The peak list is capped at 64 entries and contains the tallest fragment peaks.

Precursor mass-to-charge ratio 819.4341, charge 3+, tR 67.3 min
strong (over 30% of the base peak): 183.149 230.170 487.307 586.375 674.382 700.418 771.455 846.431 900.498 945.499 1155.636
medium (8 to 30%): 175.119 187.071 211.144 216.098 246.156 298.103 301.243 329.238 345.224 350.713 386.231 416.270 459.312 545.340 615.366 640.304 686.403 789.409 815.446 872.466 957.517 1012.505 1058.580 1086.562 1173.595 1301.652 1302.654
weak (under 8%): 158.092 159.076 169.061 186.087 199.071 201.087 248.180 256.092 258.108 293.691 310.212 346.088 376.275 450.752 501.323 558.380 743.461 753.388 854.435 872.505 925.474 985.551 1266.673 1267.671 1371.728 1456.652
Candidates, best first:
1) (+229.16)-VSAVNAEGESQPLVGDESIVAR - secure
Mods: a TMT 6/10/11-plex tag on the N-terminus | Elemental formula: C101[13C]4H175N28[15N]O38 | Monoisotopic mass: 2455.2757 Da | Explained intensity: 83% | Bonds covered: 20 of 21 | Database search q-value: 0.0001
Interpreted peaks:
- 158.092: y1-NH3+
- 159.076: internal-SA
- 169.061: internal-EG-H2O
- 175.119: y1+
- 183.149: internal-PL-CO
- 186.087: internal-NA
- 187.071: internal-EG
- 201.087: internal-AE
- 211.144: internal-PL
- 216.098: internal-SQ
- 230.170: tag ion
- 246.156: y2+
- 258.108: internal-AEG
- 301.243: a1+
- 310.212: internal-PLV
- 329.238: b1+
- 345.224: y3+
- 416.270: b2+
- 459.312: a3+
- 487.307: b3+
- 545.340: y5+
- 558.380: a4+
- 586.375: b4+
- 674.382: y6+
- 700.418: b5+
- 743.461: a6+
- 771.455: b6+
- 789.409: y7+
- 846.431: y8+
- 872.505: a7+
- 900.498: b7+
- 945.499: y9+
- 957.517: b8+
- 1012.505: y20-NH3++
- 1058.580: y10+
- 1086.562: b9+
- 1155.636: y11+
- 1173.595: b10+
- 1266.673: y12-NH3+
- 1267.671: y12-NH3+ isotope
- 1301.652: b11+
- 1302.654: b11+ isotope

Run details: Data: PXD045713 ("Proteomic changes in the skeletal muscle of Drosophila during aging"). The biological source of the sample is Drosophila melanogaster. Sample details: run type: fraction series; strain: w1118; material: thorax (skeletal muscle), male; mixed conditions: age 1 week and 8 weeks; fraction: 6. Cleaved with trypsin. Run on Orbitrap Fusion, fragmented with HCD.